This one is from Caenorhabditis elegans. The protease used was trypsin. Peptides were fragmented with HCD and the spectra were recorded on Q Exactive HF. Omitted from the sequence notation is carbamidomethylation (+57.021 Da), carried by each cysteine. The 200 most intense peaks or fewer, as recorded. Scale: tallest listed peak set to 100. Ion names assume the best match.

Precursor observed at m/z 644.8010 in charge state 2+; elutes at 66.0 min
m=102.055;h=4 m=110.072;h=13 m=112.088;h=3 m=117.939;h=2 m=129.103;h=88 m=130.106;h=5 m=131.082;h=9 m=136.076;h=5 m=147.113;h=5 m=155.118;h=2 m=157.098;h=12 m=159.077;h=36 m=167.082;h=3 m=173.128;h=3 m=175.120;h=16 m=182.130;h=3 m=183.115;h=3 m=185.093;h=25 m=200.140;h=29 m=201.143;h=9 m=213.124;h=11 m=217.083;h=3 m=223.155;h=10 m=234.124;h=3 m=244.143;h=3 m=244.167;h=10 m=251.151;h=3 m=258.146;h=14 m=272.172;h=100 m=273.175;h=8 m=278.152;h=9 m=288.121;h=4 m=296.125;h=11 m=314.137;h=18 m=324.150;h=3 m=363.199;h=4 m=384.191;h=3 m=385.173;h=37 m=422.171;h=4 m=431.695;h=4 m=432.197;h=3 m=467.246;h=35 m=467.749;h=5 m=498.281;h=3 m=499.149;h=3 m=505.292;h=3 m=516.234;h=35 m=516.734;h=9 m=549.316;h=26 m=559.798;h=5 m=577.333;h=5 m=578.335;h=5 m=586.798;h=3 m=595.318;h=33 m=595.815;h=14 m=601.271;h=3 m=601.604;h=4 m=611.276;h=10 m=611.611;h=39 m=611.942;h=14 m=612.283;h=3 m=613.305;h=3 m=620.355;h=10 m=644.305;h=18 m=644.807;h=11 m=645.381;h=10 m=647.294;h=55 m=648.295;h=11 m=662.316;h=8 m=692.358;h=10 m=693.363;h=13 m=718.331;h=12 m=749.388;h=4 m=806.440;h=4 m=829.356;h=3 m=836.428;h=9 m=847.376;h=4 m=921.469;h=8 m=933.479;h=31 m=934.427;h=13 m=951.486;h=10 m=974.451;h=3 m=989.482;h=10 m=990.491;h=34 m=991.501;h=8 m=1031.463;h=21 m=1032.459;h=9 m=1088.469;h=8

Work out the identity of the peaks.
175.120 (y1 +R) | 272.172 (y2 +P) | 647.294 (y5 +PPT(+79.97)) | 718.331 (y6 +A) | 847.376 (y7 +E) | 1031.463 (y9 +PS) | 516.234 (y9++) | 159.077 (b2 +SA) | 258.146 (b3 +V) | 549.316 (y5-H3PO4) | 620.355 (y6-H3PO4) | 933.479 (y9-H3PO4) | 467.246 (y9-H3PO4++) | 131.082 (a2) | 644.807 (precursor++) | 157.098 (PS-CO internal) | 167.082 (PS-H2O internal) | 185.093 (PS internal) | 217.083 (SE internal) | 288.121 (SEA internal) | 296.125 (PSE-H2O internal) | 314.137 (PSE internal) | 385.173 (PSEA internal) | 102.055 (imm E) | 112.088 (imm R-NH3) | 273.175 (y2 13C) | 467.749 (y9-H3PO4++ 13C) | 516.734 (y9++ 13C) | 648.295 (y5 13C) | 1032.459 (y9 13C)

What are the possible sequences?
SAVPSEAPPT(+79.97)PR
ID confidence: 99%

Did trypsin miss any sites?
Count: 0.

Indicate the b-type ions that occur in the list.
b2 and b3.

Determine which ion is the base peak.
m/z 272.172 corresponds to y2, i.e. the last 2 residues (PR), charge 1+.